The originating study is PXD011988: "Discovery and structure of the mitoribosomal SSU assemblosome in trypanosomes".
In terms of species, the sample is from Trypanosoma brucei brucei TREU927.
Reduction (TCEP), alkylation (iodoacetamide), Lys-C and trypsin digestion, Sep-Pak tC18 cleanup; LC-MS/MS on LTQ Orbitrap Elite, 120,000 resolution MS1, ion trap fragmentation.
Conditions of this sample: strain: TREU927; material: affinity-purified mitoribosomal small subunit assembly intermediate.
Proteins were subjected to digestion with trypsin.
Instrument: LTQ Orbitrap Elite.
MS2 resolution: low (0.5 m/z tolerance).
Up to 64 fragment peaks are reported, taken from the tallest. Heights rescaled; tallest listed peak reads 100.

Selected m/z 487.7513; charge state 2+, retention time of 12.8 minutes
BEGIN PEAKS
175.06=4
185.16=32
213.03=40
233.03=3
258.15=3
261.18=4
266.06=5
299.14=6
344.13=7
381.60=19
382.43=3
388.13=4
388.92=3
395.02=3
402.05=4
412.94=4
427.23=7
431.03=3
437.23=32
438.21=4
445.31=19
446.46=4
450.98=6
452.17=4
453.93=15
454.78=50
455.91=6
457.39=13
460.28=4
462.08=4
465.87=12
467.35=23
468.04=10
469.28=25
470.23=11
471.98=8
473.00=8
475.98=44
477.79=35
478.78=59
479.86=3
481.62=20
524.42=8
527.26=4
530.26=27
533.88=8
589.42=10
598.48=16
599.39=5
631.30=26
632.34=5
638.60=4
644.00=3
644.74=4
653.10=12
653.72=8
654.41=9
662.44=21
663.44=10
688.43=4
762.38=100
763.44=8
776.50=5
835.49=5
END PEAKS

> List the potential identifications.
LVMTPEER, 98%

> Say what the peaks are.
y1 = 175.06; y4 = 530.26; y5 = 631.30; y6 = 762.38; y6(2+) = 381.60; b2 = 213.03; b3 = 344.13; b4 = 445.31; b4-18 = 427.23; a2 = 185.16; parent-18(2+) = 478.78; b4 isotope = 446.46; y5 isotope = 632.34; y6 isotope = 763.44

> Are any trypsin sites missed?
Missed sites: 0.